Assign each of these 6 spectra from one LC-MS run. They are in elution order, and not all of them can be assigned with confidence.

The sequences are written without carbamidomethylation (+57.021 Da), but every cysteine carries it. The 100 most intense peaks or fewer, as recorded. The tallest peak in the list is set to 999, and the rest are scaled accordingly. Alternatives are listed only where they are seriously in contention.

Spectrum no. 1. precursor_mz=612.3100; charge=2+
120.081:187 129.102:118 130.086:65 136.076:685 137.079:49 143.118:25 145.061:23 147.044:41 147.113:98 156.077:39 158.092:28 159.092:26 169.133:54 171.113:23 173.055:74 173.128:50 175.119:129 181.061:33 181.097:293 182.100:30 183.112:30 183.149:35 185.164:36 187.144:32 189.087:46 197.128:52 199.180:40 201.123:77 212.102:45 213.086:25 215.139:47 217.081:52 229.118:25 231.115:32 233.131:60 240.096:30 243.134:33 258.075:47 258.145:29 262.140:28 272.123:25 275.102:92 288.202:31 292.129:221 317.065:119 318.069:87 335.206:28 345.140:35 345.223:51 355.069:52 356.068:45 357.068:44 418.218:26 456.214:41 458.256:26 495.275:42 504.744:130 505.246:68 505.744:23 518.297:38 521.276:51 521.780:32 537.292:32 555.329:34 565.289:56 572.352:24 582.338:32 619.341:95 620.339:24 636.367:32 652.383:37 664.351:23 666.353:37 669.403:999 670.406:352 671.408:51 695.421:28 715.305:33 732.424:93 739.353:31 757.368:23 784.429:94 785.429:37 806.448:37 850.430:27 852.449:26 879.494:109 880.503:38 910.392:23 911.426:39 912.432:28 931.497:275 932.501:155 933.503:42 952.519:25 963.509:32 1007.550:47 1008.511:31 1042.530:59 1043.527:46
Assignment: YQFDPNLGIR with an M+1 precursor
ID confidence: strong, 90%
Other contenders: none close
Protein's organism: Homo sapiens
Peak identities: 120.081 = immonium F | 136.076 = immonium Y | 137.079 = immonium Y M+1 | 143.118 = internal LG-CO | 158.092 = y1-NH3 | 171.113 = internal LG | 175.119 = y1 | 212.102 = internal PN | 213.086 = internal DP | 275.102 = b2-NH3 | 288.202 = y2 | 292.129 = b2 | 335.206 = y6++ | 345.223 = y3 | 521.276 = y9-H2O++ | 521.780 = y9-H2O++ M+1 | 555.329 = y5-NH3 | 572.352 = y5 | 652.383 = y6-NH3 | 669.403 = y6 | 670.406 = y6 M+1 | 671.408 = y6 M+2 | 784.429 = y7 | 785.429 = y7 M+1 | 931.497 = y8 | 932.501 = y8 M+1 | 933.503 = y8 M+2 | 1042.530 = y9-NH3 | 1043.527 = y9-NH3 M+1

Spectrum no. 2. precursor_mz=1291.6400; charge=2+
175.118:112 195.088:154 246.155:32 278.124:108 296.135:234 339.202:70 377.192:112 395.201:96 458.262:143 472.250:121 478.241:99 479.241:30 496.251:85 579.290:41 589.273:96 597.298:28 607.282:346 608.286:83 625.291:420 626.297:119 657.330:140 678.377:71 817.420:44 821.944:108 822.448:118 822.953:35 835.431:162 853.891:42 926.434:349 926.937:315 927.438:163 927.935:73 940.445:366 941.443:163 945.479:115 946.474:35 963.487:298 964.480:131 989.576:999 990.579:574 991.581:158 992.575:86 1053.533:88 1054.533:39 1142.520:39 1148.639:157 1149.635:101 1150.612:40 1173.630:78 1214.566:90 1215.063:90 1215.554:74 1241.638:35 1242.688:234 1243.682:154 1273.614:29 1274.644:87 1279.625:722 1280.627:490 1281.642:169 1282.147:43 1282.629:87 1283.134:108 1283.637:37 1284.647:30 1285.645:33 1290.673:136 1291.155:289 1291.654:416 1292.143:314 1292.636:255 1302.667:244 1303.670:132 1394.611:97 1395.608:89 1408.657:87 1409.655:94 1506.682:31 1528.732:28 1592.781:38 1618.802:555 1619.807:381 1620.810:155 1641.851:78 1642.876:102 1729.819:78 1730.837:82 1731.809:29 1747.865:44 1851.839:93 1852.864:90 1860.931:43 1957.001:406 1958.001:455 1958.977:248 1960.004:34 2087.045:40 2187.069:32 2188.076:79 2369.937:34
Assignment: GHTVTEPIQPLEPELPGEGQPEAR with an M+1 precursor
ID confidence: strong, 90%
Other contenders: none close
Protein's organism: Homo sapiens
Peak identities: 175.118 = y1 | 195.088 = b2 | 246.155 = y2 | 278.124 = b3-H2O | 296.135 = b3 | 339.202 = internal PIQ | 377.192 = b4-H2O | 395.201 = b4 | 472.250 = y4 | 478.241 = b5-H2O | 479.241 = b5-H2O M+1 | 496.251 = b5 | 597.298 = a6 | 607.282 = b6-H2O | 608.286 = b6-H2O M+1 | 625.291 = b6 | 626.297 = b6 M+1 | 657.330 = y6 | 678.377 = internal PIQPLE | 817.420 = b8-H2O | 835.431 = b8 | 940.445 = y9 | 941.443 = y9 M+1 | 945.479 = b9-H2O | 963.487 = b9 | 1053.533 = y10 | 1054.533 = y10 M+1 | 1173.630 = b11 | 1279.625 = y12 | 1280.627 = y12 M+1 | 1281.642 = y12 M+2 | 1282.629 = parent-NH3++ | 1283.134 = parent-NH3++ M+1 | 1283.637 = parent-NH3++ M+2 | 1285.645 = b12-NH3 | 1302.667 = b12 | 1303.670 = b12 M+1 | 1408.657 = y13 | 1409.655 = y13 M+1 | 1618.802 = y15 | 1619.807 = y15 M+1 | 1620.810 = y15 M+2 | 1641.851 = b15 | 1729.819 = y16-NH3 | 1730.837 = y16-NH3 M+1 | 1957.001 = y18 | 1958.001 = y18 M+1 | 2187.069 = y20 | 2188.076 = y20 M+1

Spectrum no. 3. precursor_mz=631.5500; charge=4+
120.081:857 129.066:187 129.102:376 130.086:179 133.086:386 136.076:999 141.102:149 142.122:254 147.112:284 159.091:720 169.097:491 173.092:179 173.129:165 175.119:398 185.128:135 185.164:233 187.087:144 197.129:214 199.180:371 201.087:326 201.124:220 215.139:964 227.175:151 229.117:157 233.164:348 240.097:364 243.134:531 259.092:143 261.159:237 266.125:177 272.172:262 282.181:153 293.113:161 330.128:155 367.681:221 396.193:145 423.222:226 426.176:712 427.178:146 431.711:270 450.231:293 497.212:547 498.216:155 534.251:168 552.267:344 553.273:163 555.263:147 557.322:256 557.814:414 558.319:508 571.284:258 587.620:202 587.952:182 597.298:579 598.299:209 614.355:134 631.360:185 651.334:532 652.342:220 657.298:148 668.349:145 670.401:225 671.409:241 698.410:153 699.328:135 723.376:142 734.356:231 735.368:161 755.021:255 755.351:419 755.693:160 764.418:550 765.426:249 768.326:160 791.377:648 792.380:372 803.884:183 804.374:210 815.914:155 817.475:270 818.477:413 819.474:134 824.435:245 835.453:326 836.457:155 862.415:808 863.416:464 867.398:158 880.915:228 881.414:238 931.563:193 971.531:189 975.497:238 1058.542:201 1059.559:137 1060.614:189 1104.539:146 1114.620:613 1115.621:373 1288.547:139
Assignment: LEQEYVHQVYEEIAGHFSSTR with an M+1 precursor
ID confidence: moderate, 80%
Other contenders: LEQ[Deamidated]EYVHQVYEEIAGHFSSTR (very weak, 10%)
The 1 Da shift has two readings: isotope or deamidation.
Protein's organism: Homo sapiens
Peak identities for the first candidate: 120.081 = immonium F | 136.076 = immonium Y | 175.119 = y1 | 215.139 = a2 | 243.134 = b2 | 266.125 = internal AGH | 367.681 = y6++ | 396.193 = y7++ | 431.711 = y8++ | 450.231 = y4 | 555.263 = b9-NH3++ | 587.620 = y15+++ | 587.952 = y15+++ M+1 | 597.298 = y5 | 598.299 = y5 M+1 | 734.356 = y6 | 791.377 = y7 | 792.380 = y7 M+1 | 803.884 = y14-NH3++ | 862.415 = y8 | 863.416 = y8 M+1 | 880.915 = y15++ | 881.414 = y15++ M+1 | 975.497 = y9 | 1104.539 = y10

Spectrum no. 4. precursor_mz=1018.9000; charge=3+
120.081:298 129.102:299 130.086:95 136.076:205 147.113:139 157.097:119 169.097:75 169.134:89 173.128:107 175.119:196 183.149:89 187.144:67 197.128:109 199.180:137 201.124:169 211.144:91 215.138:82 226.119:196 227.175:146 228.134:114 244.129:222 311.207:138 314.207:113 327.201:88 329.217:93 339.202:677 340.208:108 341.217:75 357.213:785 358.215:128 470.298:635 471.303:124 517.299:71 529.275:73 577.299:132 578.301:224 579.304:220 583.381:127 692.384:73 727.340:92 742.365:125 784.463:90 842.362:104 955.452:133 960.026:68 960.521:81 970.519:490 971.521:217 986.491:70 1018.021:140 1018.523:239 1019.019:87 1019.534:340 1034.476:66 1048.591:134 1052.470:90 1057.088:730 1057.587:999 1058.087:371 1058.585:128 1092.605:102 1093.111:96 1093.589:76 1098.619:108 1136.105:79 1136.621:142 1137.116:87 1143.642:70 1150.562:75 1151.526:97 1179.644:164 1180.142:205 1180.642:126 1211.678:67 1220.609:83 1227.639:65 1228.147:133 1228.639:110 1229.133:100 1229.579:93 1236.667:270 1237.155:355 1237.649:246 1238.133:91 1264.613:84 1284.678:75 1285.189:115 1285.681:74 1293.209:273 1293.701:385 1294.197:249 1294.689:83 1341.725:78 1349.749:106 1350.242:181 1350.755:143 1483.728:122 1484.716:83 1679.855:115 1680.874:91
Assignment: [Carbamyl]-ISIIINSSAPPHTILNELKPEQVEQLK
ID confidence: very strong, 99%
Other contenders: none close
Protein's organism: Homo sapiens
Peak identities: 129.102 = a1 | 130.086 = y1-NH3 | 147.113 = y1 | 157.097 = b1 | 169.097 = internal AP | 173.128 = internal SI-CO | 187.144 = internal TI-CO | 197.128 = internal TI-H2O | 199.180 = internal II-CO | 201.124 = internal SI | 215.138 = internal TI | 226.119 = b2-H2O | 227.175 = internal II | 228.134 = internal IN | 244.129 = b2 | 314.207 = internal SII | 329.217 = a3 | 339.202 = b3-H2O | 340.208 = b3-H2O M+1 | 341.217 = internal IIN | 357.213 = b3 | 358.215 = b3 M+1 | 470.298 = b4 | 471.303 = b4 M+1 | 517.299 = y4 | 583.381 = b5 | 784.463 = b7 | 960.026 = y16++ | 960.521 = y16++ M+1 | 970.519 = y8 | 971.521 = y8 M+1 | 1048.591 = y18-NH3++ | 1057.088 = y18++ | 1057.587 = y18++ M+1 | 1058.087 = y18++ M+2 | 1058.585 = y18++ M+3 | 1092.605 = y19++ | 1093.111 = y19++ M+1 | 1098.619 = y9 | 1136.105 = y20++ | 1136.621 = b11 | 1179.644 = y21++ | 1180.142 = y21++ M+1 | 1180.642 = y21++ M+2 | 1211.678 = y10 | 1227.639 = y22-H2O++ | 1228.147 = y22-NH3++ | 1228.639 = y22-NH3++ M+1 | 1229.133 = y22-NH3++ M+2 | 1236.667 = y22++ | 1284.678 = y23-NH3++ | 1285.189 = y23-NH3++ M+1 | 1285.681 = y23-NH3++ M+2 | 1293.209 = y23++ | 1293.701 = y23++ M+1 | 1294.197 = y23++ M+2 | 1294.689 = y23++ M+3 | 1349.749 = y24++ | 1350.242 = y24++ M+1

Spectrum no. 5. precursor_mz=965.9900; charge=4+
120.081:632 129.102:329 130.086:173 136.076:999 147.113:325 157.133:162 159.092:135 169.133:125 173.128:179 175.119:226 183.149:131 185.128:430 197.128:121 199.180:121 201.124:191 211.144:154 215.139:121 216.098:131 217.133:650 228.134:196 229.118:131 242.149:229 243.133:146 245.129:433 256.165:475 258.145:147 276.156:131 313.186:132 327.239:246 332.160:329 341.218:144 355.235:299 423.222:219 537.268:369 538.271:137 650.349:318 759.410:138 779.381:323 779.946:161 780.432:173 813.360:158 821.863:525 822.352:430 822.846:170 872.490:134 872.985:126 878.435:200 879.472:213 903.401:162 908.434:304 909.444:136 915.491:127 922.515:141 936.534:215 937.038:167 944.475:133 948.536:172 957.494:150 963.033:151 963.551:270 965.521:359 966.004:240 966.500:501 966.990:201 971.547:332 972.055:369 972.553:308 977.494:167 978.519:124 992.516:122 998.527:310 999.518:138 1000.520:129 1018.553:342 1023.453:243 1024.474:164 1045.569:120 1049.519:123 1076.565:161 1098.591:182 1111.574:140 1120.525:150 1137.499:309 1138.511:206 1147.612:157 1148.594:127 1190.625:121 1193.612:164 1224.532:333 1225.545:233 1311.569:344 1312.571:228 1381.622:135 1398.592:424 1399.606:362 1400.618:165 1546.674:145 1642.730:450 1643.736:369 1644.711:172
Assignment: LAAVVNNLNTGQVLHVVQALYPFSSSNDEELNFEK with an M+1 precursor
ID confidence: strong, 90%
Other contenders: none close
Protein's organism: Homo sapiens
Peak identities: 120.081 = immonium F | 129.102 = y1-H2O | 130.086 = y1-NH3 | 136.076 = immonium Y | 147.113 = y1 | 157.133 = a2 | 185.128 = b2 | 215.139 = internal EL-CO | 216.098 = internal NT | 217.133 = internal PF-CO | 228.134 = internal NL | 242.149 = internal AAV | 243.133 = internal EL | 245.129 = internal PF | 256.165 = b3 | 258.145 = y2-H2O | 276.156 = y2 | 313.186 = internal VVN | 327.239 = a4 | 332.160 = internal PFS | 341.218 = internal QVL | 355.235 = b4 | 423.222 = y3 | 537.268 = y4 | 538.271 = y4 M+1 | 650.349 = y5 | 779.381 = y6 | 813.360 = y14-NH3++ | 821.863 = y14++ | 903.401 = y15++ | 908.434 = y7 | 909.444 = y7 M+1 | 963.033 = b19-NH3++ | 971.547 = b19++ | 972.055 = b19++ M+1 | 972.553 = b19++ M+2 | 1023.453 = y8 | 1137.499 = y9 | 1138.511 = y9 M+1 | 1224.532 = y10 | 1225.545 = y10 M+1 | 1311.569 = y11 | 1312.571 = y11 M+1 | 1398.592 = y12 | 1399.606 = y12 M+1 | 1400.618 = y12 M+2 | 1642.730 = y14 | 1643.736 = y14 M+1

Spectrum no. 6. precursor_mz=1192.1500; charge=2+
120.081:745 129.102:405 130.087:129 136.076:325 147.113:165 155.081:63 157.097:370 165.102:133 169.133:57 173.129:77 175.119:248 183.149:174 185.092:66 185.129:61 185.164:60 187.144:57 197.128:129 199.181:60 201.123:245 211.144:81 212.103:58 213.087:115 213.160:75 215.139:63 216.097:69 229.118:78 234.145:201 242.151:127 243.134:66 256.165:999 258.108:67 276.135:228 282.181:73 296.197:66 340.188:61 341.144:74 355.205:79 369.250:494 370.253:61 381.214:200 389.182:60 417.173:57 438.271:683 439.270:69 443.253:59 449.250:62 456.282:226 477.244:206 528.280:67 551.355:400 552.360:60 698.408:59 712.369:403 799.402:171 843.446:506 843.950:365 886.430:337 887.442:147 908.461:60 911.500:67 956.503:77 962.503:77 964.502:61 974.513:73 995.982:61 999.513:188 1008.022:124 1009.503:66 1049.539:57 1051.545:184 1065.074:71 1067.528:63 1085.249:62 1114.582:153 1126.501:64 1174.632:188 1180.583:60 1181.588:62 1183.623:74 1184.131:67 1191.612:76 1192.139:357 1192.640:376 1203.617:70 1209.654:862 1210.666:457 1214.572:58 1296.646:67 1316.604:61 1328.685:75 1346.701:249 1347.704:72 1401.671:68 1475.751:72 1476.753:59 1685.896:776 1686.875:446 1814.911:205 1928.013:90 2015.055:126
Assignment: [Carbamyl]-LVLSLEPLEHPLISSPSFFSK
ID confidence: very strong, 99%
Other contenders: none close
Protein's organism: Homo sapiens
Peak identities: 120.081 = immonium F | 129.102 = a1 | 130.087 = y1-NH3 | 147.113 = y1 | 157.097 = b1 | 173.129 = internal LS-CO | 183.149 = internal PL-CO | 185.092 = internal SP | 185.164 = internal VL-CO | 201.123 = internal LS | 211.144 = internal PL | 213.160 = internal VL | 215.139 = internal LE-CO | 234.145 = y2 | 243.134 = internal LE | 256.165 = b2 | 340.188 = internal LEP | 369.250 = b3 | 370.253 = b3 M+1 | 381.214 = y3 | 438.271 = b4-H2O | 439.270 = b4-H2O M+1 | 456.282 = b4 | 477.244 = internal PLEH | 528.280 = y4 | 551.355 = b5-H2O | 552.360 = b5-H2O M+1 | 698.408 = b6 | 712.369 = y6 | 799.402 = y7 | 843.446 = y15++ | 843.950 = y15++ M+1 | 886.430 = y8 | 964.502 = y17++ | 999.513 = y9 | 1008.022 = y18++ | 1174.632 = b10 | 1183.623 = parent-NH3++ | 1184.131 = parent-NH3++ M+1 | 1209.654 = y11 | 1210.666 = y11 M+1 | 1328.685 = y12-H2O | 1346.701 = y12 | 1347.704 = y12 M+1 | 1475.751 = y13 | 1476.753 = y13 M+1 | 1685.896 = y15 | 1814.911 = y16 | 1928.013 = y17 | 2015.055 = y18

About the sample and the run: Taxonomy: Homo sapiens. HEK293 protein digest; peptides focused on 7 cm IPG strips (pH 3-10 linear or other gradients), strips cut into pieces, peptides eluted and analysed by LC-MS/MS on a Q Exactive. Experimental condition: run type: fraction series; strain: HEK293; material: cells; dose: 250 µg peptide; fraction: 03. Cleaved with trypsin. These are HCD spectra.